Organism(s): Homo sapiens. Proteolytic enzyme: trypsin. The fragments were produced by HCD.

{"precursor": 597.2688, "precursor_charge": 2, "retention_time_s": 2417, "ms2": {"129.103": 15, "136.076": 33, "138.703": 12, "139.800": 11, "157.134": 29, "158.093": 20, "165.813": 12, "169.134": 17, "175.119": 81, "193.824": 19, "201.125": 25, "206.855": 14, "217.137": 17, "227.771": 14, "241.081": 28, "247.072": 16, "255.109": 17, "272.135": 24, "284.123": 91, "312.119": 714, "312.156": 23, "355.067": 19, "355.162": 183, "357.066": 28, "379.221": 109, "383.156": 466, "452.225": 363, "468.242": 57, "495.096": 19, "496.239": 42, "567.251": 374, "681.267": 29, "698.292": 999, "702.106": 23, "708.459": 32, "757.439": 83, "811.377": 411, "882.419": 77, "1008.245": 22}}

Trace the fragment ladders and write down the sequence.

A precursor at m/z 597.2688 with charge 2+ means a neutral mass of 1192.523 Da.

Take water plus a proton (19.018) as the start and read the y series from the C-terminus:
y1 175.119: +156.101 = R
y3 452.225: +277.106 = a gap that may be N + Y (this step gives no order)
y4 567.251: +115.026 = D
y5 698.292: +131.041 = M
y6 811.377: +113.085 = L/I
y7 882.419: +71.042 = A
Difference between MH+ and the last y ion: 311.11 = a gap of unknown composition

Here is the b series, read from the N-terminus and starting from a proton (1.007):
b(n) 241.081: +240.074 = a gap of unknown composition
b(n) 312.119: +71.038 = A
b(n) 383.156: +71.037 = A
b(n) 496.239: +113.083 = L/I

Combined: {240.074}AALMD{277.106}R. These steps give only the mass of each gap. I and L are not distinguished.

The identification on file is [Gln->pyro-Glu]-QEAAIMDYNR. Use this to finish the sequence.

Gap 240.074 -> [Gln->pyro-Glu]-QE (240.075)
Gap 277.106 -> YN (277.106)
The whole peptide comes to 1192.518 Da, against 1192.523 measured.

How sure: 99%
Assigned peaks: imm Y 136.076 | y1-NH3 158.093 | y1 175.119 | b2 241.081 | int. MD 247.072 | y2-NH3 272.135 | a3 284.123 | b3 312.119 | a4 355.162 | b4 383.156 | y3 452.225 | a5 468.242 | b5 496.239 | y4 567.251 | y5-NH3 681.267 | y5 698.292 | y6 811.377 | y7 882.419